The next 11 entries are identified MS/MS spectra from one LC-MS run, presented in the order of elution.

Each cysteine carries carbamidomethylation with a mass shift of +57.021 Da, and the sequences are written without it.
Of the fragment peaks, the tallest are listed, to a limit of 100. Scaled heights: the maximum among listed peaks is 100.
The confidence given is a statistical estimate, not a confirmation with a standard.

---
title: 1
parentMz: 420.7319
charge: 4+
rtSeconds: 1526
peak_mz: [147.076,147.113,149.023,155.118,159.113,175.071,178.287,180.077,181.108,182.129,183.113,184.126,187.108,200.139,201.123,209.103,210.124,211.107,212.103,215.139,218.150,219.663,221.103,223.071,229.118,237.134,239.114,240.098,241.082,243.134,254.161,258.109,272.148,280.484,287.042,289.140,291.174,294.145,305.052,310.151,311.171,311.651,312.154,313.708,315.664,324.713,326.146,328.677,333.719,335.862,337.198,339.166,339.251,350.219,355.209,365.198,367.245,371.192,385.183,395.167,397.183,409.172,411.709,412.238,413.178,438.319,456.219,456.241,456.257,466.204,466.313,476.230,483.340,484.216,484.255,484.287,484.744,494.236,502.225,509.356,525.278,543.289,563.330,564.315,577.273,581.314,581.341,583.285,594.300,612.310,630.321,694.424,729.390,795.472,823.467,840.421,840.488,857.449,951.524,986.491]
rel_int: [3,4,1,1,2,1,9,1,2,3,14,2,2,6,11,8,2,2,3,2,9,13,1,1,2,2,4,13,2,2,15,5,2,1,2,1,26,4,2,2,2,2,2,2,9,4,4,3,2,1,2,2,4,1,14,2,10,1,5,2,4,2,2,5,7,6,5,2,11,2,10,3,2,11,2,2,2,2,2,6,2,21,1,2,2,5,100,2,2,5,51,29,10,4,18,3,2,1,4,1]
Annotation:
- 147.113: y1 +K
- 218.150: y2 +A
- 355.209: y3 +H
- 456.257: y4 +T
- 543.289: y5 +S
- 272.148: y5++
- 630.321: y6 +S
- 315.664: y6++
- 729.390: y7 +V
- 365.198: y7++
- 857.449: y8 +Q
- 986.491: y9 +E
- 254.161: b2 +PR
- 367.245: b3 +L
- 184.126: b3++
- 466.313: b4 +V
- 581.341: b5 +D
- 291.174: b5++
- 694.424: b6 +I
- 823.467: b7 +E
- 412.238: b7++
- 951.524: b8 +Q
- 200.139: y2-H2O
- 201.123: y2-NH3
- 337.198: y3-H2O
- 525.278: y5-H2O
- 612.310: y6-H2O
- 840.421: y8-NH3
- 484.744: y9-H2O++
- 237.134: b2-NH3
- 350.219: b3-NH3
- 563.330: b5-H2O
- 564.315: b5-NH3
- 339.251: a3
- 438.319: a4
- 795.472: a7
- 147.076: internal-SS-CO
- 159.113: internal-VS-CO
- 175.071: internal-SS
- 181.108: internal-HA-CO
- 187.108: internal-VS
- 209.103: internal-HA
- 215.139: internal-IE-CO
- 221.103: internal-TH-H2O
- 229.118: internal-DI
- 239.114: internal-TH
- 240.098: internal-EQ-H2O
- 243.134: internal-IE
- 258.109: internal-EQ
- 310.151: internal-THA
- 326.146: internal-STH
- 371.192: internal-IEQ
- 397.183: internal-STHA
- 413.178: internal-SSTH
- 484.287: internal-RLVD
Call: PRLVDIEQVSSTHAK, probability 0.90

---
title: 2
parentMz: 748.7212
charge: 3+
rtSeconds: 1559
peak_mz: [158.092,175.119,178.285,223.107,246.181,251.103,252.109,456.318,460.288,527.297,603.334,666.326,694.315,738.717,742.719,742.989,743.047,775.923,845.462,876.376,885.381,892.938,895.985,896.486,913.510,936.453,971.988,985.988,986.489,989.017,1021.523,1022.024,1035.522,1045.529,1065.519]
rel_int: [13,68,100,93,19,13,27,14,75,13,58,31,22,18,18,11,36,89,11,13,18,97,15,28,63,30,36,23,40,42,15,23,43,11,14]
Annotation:
- 175.119: y1 +R
- 460.288: y4 +SVV
- 913.510: y8
- 775.923: y14++
- 251.103: b2 +SY
- 694.315: b6
- 666.326: b12++
- 892.938: b16++
- 936.453: b17++ +S
- 985.988: b18++ +V
- 1035.522: b19++ +V
- 158.092: y1-NH3
- 896.486: y8-NH3
- 845.462: y15-NH3++
- 895.985: y16-NH3++
- 989.017: y18-NH3++
- 223.107: a2
- 742.719: precursor-H2O+++
- 743.047: precursor-NH3+++
- 986.489: b18++ 13C
Call: SYGETRPGNNVRPQLDSVVR, probability 0.90
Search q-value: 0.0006

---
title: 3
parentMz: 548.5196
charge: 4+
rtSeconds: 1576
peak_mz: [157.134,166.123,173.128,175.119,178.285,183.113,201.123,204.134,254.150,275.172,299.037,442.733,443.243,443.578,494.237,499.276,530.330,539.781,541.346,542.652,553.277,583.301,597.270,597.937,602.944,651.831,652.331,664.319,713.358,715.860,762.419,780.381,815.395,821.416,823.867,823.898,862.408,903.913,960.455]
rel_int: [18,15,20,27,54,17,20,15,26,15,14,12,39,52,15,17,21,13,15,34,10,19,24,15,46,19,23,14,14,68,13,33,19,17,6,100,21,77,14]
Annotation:
- 175.119: y1 +R
- 583.301: y9++
- 651.831: y10++ +H
- 715.860: y12++ +GA
- 780.381: y13++ +E
- 823.898: y14++ +S
- 903.913: y15++ +C
- 602.944: y15+++
- 960.455: y16++ +L
- 664.319: y17+++ +A
- 201.123: b2 +LS
- 183.113: b2-H2O
- 254.150: b3-H2O
- 173.128: a2
- 652.331: y10++ 13C
Call: LSALCSEGAHDQVYETVRR, probability 0.99
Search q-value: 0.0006

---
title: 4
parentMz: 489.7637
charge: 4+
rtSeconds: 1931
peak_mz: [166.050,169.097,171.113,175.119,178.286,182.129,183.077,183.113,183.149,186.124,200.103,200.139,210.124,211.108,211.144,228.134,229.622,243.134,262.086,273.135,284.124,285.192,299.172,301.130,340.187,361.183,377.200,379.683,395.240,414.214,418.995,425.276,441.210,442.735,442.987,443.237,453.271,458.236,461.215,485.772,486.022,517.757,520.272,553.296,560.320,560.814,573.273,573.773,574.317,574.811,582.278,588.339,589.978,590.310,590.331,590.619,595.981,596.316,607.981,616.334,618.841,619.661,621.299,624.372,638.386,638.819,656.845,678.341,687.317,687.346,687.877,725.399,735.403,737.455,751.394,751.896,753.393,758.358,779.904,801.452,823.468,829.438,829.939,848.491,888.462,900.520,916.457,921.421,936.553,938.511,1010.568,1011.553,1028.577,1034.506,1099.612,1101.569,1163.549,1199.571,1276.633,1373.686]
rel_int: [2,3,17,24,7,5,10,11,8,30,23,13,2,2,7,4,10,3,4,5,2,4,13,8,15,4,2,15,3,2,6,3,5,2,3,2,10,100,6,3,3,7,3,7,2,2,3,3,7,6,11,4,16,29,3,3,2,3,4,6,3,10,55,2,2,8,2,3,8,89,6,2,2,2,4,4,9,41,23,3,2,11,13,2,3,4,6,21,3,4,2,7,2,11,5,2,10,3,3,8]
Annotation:
- 175.119: y1 +R
- 361.183: y3 +AD
- 458.236: y4 +P
- 229.622: y4++
- 621.299: y5 +Y
- 758.358: y6 +H
- 379.683: y6++
- 921.421: y7 +Y
- 461.215: y7++
- 1034.506: y8 +L
- 517.757: y8++
- 1163.549: y9 +E
- 582.278: y9++
- 1276.633: y10 +L
- 638.819: y10++
- 1373.686: y11 +P
- 687.346: y11++
- 751.394: y12++ +K
- 779.904: y13++ +G
- 520.272: y13+++
- 829.438: y14++ +V
- 553.296: y14+++
- 595.981: y15+++ +Q
- 619.661: y16+++ +A
- 171.113: b2 +VA
- 299.172: b3 +Q
- 441.210: y4-NH3
- 573.273: y9-H2O++
- 678.341: y11-H2O++
- 169.097: internal-PA
- 183.149: internal-PL-CO
- 186.124: internal-GK
- 200.103: internal-AQ
- 200.139: internal-QV-CO
- 211.144: internal-PL
- 228.134: internal-QV
- 243.134: internal-LE
- 273.135: internal-YH-CO
- 284.124: internal-PAD
- 285.192: internal-VGK
- 301.130: internal-YH
- 340.187: internal-PLE
- 414.214: internal-LYH
- 453.271: internal-PLEL
- 616.334: internal-PLELY
- 753.393: internal-PLELYH
- 573.773: y9-H2O++ 13C
- 596.316: y15+++ 13C
- 751.896: y12++ 13C
- 829.939: y14++ 13C
Call: VAQVGKPLELYHYPADR, probability 0.99
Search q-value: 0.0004

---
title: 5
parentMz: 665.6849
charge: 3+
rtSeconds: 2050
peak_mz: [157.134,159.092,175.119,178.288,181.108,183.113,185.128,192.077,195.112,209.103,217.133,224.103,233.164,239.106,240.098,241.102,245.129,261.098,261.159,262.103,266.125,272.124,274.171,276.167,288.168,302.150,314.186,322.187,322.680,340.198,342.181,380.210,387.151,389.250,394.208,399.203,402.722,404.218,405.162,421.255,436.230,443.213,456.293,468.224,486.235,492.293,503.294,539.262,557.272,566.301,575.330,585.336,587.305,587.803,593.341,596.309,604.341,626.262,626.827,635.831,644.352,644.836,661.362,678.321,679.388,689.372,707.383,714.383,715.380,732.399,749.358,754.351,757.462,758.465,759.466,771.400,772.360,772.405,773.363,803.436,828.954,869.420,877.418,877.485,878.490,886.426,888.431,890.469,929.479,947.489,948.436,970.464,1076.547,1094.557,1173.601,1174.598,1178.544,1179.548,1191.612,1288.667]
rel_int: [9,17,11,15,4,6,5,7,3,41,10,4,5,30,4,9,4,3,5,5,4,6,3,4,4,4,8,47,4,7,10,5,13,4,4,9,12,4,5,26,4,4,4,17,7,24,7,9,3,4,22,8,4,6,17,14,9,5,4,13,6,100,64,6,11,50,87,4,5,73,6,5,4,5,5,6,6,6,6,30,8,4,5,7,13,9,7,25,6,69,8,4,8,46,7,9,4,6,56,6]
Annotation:
- 175.119: y1 +R
- 276.167: y2 +T
- 389.250: y3 +I
- 503.294: y4 +N
- 604.341: y5 +T
- 661.362: y6 +G
- 732.399: y7 +A
- 803.436: y8 +A
- 890.469: y9 +S
- 947.489: y10 +G
- 1094.557: y11 +F
- 1191.612: y12 +P
- 596.309: y12++
- 1288.667: y13 +P
- 644.836: y13++
- 209.103: b2 +AH
- 322.187: b3 +I
- 421.255: b4 +V
- 492.293: b5 +A
- 593.341: b6 +T
- 707.383: b7 +N
- 402.722: b8++ +P
- 714.383: y7-H2O
- 715.380: y7-NH3
- 929.479: y10-H2O
- 1076.547: y11-H2O
- 1173.601: y12-H2O
- 635.831: y13-H2O++
- 575.330: b6-H2O
- 288.168: b6-H2O++
- 689.372: b7-H2O
- 394.208: b8-NH3++
- 1174.598: b12-H2O
- 587.803: b12-H2O++
- 181.108: a2
- 679.388: a7
- 195.112: internal-PP
- 217.133: internal-PF-CO
- 245.129: internal-PF
- 302.150: internal-PFG
- 342.181: internal-PPF
- 399.203: internal-PPFG
- 486.235: internal-PPFGS
- 557.272: internal-PPFGSA
Call: AHIVATNPPFGSAAGTNITR, probability 0.99
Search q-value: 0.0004

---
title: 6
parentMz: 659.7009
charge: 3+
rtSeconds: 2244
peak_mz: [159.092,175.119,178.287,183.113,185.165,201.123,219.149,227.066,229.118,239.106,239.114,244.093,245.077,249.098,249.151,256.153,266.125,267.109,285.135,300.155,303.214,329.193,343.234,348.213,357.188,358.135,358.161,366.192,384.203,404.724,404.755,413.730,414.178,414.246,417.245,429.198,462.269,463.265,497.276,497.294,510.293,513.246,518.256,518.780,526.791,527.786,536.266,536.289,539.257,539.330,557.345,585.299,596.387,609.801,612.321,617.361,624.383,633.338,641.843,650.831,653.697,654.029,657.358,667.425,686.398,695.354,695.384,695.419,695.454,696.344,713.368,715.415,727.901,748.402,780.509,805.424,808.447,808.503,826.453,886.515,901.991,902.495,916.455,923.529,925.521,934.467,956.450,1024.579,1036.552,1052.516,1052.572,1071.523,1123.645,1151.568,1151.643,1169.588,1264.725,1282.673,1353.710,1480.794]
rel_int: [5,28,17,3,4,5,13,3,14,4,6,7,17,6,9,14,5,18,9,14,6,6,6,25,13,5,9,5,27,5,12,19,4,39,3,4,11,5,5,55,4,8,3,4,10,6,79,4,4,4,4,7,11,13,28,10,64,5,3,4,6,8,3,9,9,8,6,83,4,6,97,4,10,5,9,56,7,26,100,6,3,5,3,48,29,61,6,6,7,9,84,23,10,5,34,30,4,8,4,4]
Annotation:
- 175.119: y1 +R
- 303.214: y2 +K
- 497.294: y4 +GH
- 249.151: y4++
- 612.321: y5 +D
- 713.368: y6 +T
- 357.188: y6++
- 826.453: y7 +I
- 413.730: y7++
- 925.521: y8 +V
- 463.265: y8++
- 527.786: y9++ +E
- 1169.588: y10 +D
- 585.299: y10++
- 1282.673: y11 +L
- 641.843: y11++
- 1353.710: y12 +A
- 414.246: b4
- 256.153: b5++ +P
- 624.383: b6 +I
- 695.419: b7 +A
- 348.213: b7++
- 808.503: b8 +L
- 404.755: b8++
- 923.529: b9 +D
- 462.269: b9++
- 1052.572: b10 +E
- 526.791: b10++
- 1151.643: b11 +V
- 1264.725: b12 +I
- 1480.794: b14 +TD
- 901.991: b17++ +GHK
- 695.354: y6-H2O
- 696.344: y6-NH3
- 808.447: y7-H2O
- 404.724: y7-H2O++
- 1036.552: y9-H2O
- 518.780: y9-H2O++
- 596.387: a6
- 667.425: a7
- 780.509: a8
- 1024.579: a10
- 1123.645: a11
- 653.697: precursor-H2O+++
- 654.029: precursor-NH3+++
- 183.113: internal-SL-H2O
- 201.123: internal-SL
- 227.066: internal-DE-H2O
- 229.118: internal-LD
- 245.077: internal-DE
- 300.155: internal-ALD
- 358.161: internal-LDE
- 429.198: internal-ALDE
- 510.293: internal-PIALD
- 902.495: b17++ 13C
Call: RGSLPIALDEVITDGHKR, probability 0.99
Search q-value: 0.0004

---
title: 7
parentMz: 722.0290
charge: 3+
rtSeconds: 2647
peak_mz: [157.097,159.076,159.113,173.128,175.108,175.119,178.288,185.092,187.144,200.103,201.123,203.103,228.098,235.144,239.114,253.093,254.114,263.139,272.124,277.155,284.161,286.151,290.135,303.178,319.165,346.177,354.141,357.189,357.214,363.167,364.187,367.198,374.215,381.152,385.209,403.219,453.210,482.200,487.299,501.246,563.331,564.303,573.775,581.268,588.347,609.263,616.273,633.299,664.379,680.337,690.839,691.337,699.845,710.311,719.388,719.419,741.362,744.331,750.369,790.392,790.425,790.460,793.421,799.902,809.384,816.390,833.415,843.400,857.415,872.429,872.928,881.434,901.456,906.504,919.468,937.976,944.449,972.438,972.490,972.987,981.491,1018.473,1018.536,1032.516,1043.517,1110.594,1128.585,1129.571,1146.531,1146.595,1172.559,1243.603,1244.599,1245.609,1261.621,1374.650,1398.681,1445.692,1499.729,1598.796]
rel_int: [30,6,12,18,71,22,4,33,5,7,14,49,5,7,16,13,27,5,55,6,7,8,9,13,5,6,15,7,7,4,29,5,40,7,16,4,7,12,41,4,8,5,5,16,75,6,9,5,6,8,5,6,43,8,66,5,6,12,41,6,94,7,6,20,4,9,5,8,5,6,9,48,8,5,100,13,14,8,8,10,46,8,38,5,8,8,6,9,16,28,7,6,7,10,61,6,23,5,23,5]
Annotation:
- 175.119: y1 +R
- 303.178: y2 +Q
- 374.215: y3 +A
- 487.299: y4 +L
- 588.347: y5 +T
- 719.388: y6 +M
- 790.425: y7 +A
- 919.468: y8 +E
- 1018.536: y9 +V
- 1146.595: y10 +Q
- 1261.621: y11 +D
- 1398.681: y12 +H
- 699.845: y12++
- 1499.729: y13 +T
- 750.369: y13++
- 1598.796: y14 +V
- 799.902: y14++
- 881.434: y15++ +Y
- 937.976: y16++ +L
- 981.491: y17++ +S
- 203.103: b2 +TT
- 290.135: b3 +S
- 403.219: b4 +L
- 573.775: b10++
- 1245.609: b11 +V
- 1374.650: b12 +E
- 1445.692: b13 +A
- 286.151: y2-NH3
- 357.189: y3-NH3
- 901.456: y8-H2O
- 1128.585: y10-H2O
- 1129.571: y10-NH3
- 1243.603: y11-H2O
- 1244.599: y11-NH3
- 690.839: y12-H2O++
- 691.337: y12-NH3++
- 741.362: y13-H2O++
- 872.429: y15-H2O++
- 872.928: y15-NH3++
- 972.490: y17-H2O++
- 972.987: y17-NH3++
- 185.092: b2-H2O
- 272.124: b3-H2O
- 385.209: b4-H2O
- 175.108: a2
- 173.128: internal-SL-CO
- 200.103: internal-AQ
- 201.123: internal-SL
- 235.144: internal-YV-CO
- 239.114: internal-TH
- 253.093: internal-HD
- 263.139: internal-YV
- 277.155: internal-LY
- 346.177: internal-MTL
- 354.141: internal-THD
- 364.187: internal-SLY
- 381.152: internal-HDQ
- 453.210: internal-VTHD
- 482.200: internal-THDQ
- 501.246: internal-YVTH
Call: TTSLYVTHDQVEAMTLAQR, probability 0.99
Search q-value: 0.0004

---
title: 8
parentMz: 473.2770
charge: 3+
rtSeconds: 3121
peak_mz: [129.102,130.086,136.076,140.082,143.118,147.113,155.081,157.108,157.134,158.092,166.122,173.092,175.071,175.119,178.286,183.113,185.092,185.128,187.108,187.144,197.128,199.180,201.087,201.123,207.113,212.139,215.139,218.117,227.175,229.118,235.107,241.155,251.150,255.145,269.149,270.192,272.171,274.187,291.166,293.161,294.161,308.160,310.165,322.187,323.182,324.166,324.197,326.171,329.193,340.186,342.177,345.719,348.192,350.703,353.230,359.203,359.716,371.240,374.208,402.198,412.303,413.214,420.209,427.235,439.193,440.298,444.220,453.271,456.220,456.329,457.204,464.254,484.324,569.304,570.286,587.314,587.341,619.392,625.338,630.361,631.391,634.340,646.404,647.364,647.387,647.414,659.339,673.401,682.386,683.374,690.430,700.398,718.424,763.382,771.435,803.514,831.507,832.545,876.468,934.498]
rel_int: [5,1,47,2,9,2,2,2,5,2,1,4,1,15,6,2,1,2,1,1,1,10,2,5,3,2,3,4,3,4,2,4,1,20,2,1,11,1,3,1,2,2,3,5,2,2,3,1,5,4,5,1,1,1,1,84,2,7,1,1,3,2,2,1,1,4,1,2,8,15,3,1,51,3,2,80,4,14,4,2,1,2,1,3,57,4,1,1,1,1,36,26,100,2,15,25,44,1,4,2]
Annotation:
- 175.119: y1 +R
- 272.171: y2 +P
- 359.203: y3 +S
- 587.314: y5 +LD
- 294.161: y5++
- 700.398: y6 +L
- 350.703: y6++
- 771.435: y7 +A
- 934.498: y8 +Y
- 270.192: b2 +RL
- 371.240: b3 +T
- 484.324: b4 +I
- 647.387: b5 +Y
- 324.197: b5++
- 718.424: b6 +A
- 359.716: b6++
- 831.507: b7 +L
- 157.108: y1-H2O
- 158.092: y1-NH3
- 255.145: y2-NH3
- 342.177: y3-NH3
- 456.220: y4-H2O
- 457.204: y4-NH3
- 569.304: y5-H2O
- 570.286: y5-NH3
- 682.386: y6-H2O
- 683.374: y6-NH3
- 353.230: b3-H2O
- 630.361: b5-NH3
- 456.329: a4
- 619.392: a5
- 690.430: a6
- 803.514: a7
- 157.134: internal-AL-CO
- 185.092: internal-SP
- 185.128: internal-AL
- 187.144: internal-LT-CO
- 197.128: internal-LT-H2O
- 199.180: internal-LL-CO
- 201.123: internal-LD-CO
- 207.113: internal-YA-CO
- 215.139: internal-LT
- 227.175: internal-LL
- 229.118: internal-LD
- 235.107: internal-YA
- 348.192: internal-IYA
- 136.076: immonium Y
Call: RLTIYALLDSPR, probability 0.99
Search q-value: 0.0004

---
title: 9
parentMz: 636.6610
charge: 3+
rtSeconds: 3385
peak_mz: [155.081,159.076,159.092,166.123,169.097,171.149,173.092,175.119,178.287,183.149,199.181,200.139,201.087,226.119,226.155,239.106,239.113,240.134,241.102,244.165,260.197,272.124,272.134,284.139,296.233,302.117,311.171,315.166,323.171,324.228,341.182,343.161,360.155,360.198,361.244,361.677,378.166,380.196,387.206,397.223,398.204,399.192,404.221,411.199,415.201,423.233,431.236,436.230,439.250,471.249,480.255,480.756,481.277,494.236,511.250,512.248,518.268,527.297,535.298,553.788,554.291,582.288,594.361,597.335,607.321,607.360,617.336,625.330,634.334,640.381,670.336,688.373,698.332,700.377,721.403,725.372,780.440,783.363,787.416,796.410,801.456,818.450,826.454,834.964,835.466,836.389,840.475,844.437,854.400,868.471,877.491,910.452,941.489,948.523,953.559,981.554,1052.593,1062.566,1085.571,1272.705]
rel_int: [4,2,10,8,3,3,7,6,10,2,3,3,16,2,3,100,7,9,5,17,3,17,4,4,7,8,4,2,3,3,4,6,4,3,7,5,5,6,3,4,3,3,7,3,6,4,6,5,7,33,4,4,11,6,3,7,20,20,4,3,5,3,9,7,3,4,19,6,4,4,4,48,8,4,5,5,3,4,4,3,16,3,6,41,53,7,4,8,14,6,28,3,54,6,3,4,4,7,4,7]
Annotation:
- 244.165: y2 +PK
- 527.297: y4 +PW
- 640.381: y5 +L
- 787.416: y6 +M(ox)
- 844.437: y7 +G
- 941.489: y8 +P
- 471.249: y8++
- 201.087: b2 +AE
- 272.124: b3 +A
- 343.161: b4 +A
- 511.250: b6 +PA
- 582.288: b7 +A
- 854.400: b11
- 226.155: y2-H2O
- 780.440: y7-CH4SO
- 877.491: y8-CH4SO
- 439.250: y8-CH4SO++
- 910.452: y19-NH3++
- 836.389: b11-H2O
- 173.092: a2
- 315.166: a4
- 554.291: a7
- 240.134: internal-AAP
- 302.117: internal-PGM(ox)
- 311.171: internal-AAPA
- 341.182: internal-PAAT
- 397.223: internal-LPW
- 398.204: internal-PAATG
- 415.201: internal-IPGM(ox)
- 698.332: internal-PGM(ox)LPW
- 159.092: immonium W
Call: AEAAPAATGGGIPGM(ox)LPWPK, probability 0.99
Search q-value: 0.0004

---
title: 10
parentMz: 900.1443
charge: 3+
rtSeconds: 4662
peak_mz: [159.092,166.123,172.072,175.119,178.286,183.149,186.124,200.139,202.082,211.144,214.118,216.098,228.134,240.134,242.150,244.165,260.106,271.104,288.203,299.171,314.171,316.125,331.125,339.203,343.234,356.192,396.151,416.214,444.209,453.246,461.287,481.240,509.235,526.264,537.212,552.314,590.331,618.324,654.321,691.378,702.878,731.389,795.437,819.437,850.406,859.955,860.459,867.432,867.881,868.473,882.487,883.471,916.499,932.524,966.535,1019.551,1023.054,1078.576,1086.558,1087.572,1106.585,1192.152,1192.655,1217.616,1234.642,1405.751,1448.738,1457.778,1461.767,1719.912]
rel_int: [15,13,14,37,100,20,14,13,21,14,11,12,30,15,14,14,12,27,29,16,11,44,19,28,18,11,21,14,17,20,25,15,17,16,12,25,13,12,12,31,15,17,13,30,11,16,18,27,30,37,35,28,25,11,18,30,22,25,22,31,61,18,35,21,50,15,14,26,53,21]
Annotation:
- 461.287: y3 +WKK
- 590.331: y4 +E
- 691.378: y5 +T
- 819.437: y6 +Q
- 932.524: y7 +I
- 1019.551: y8 +S
- 1106.585: y9 +S
- 1234.642: y10 +Q
- 702.878: y12++ +GL
- 1461.767: y13 +G
- 731.389: y13++
- 859.955: y16++ +GSL
- 916.499: y17++ +L
- 1023.054: y19++ +NV
- 1192.152: y22++ +PLQ
- 202.082: b3 +SGG
- 316.125: b4 +N
- 526.264: b6 +PL
- 654.321: b7 +Q
- 867.432: b9 +NV
- 1217.616: y10-NH3
- 1078.576: y20-NH3++
- 396.151: b5-NH3
- 509.235: b6-NH3
- 850.406: b9-NH3
- 172.072: internal-GN
- 183.149: internal-PL-CO
- 186.124: internal-NV-CO
- 211.144: internal-PL
- 214.118: internal-NV
- 216.098: internal-QS
- 228.134: internal-LGG
- 242.150: internal-LQ
- 299.171: internal-GLQ
- 339.203: internal-PLQ
- 356.192: internal-LQN
- 416.214: internal-LQSS
- 453.246: internal-NPLQ
- 552.314: internal-PLQNV
- 159.092: immonium W
- 860.459: y16++ 13C
- 1192.655: y22++ 13C
Call: SGGNPLQNVLGSLGGLQSSIQTEWKK, probability 0.99
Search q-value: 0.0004

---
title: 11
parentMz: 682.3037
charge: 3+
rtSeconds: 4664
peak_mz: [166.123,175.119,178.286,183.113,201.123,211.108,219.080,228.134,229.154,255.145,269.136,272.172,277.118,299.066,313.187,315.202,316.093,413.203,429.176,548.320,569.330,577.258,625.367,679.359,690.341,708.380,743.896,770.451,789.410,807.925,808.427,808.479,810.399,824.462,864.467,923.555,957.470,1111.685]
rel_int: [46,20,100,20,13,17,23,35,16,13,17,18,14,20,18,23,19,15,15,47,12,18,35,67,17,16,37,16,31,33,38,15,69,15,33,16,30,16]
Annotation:
- 175.119: y1 +R
- 272.172: y2 +P
- 548.320: y4 +YL
- 679.359: y5 +M
- 810.399: y6 +M
- 957.470: y7 +F
- 219.080: b2 +AM(ox)
- 255.145: y2-NH3
Call: AM(ox)YSQFENTFMMYLPR, probability 0.90
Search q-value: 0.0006

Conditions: The analysed material came from Escherichia coli. The study develops and validates false-discovery-rate estimation for protein-protein interactions identified by crosslinking mass spectrometry in E. coli. In this dataset, complexes affinity-purified from E. coli K12 strains with endogenously SPA-tagged RpoB, NusG or YacL were crosslinked with the photoactivatable crosslinker sulfo-SDA. Crosslinked peptides were separated by size exclusion and acquired per fraction in duplicate injections to map the binding site of YacL on RNA polymerase. Recorded for this sample: run type: fraction series; strain: K12; material: affinity pull-down eluate from cell lysate; genotype: SPA-tagged yacL; treatment: anti-FLAG pull-down, bait YacL; extract: sulfo-SDA crosslinked tryptic peptides, peptide size exclusion fraction; fraction: SEC fraction 09. The proteins underwent trypsin digestion. What were the spectra measured on? Orbitrap Fusion Lumos.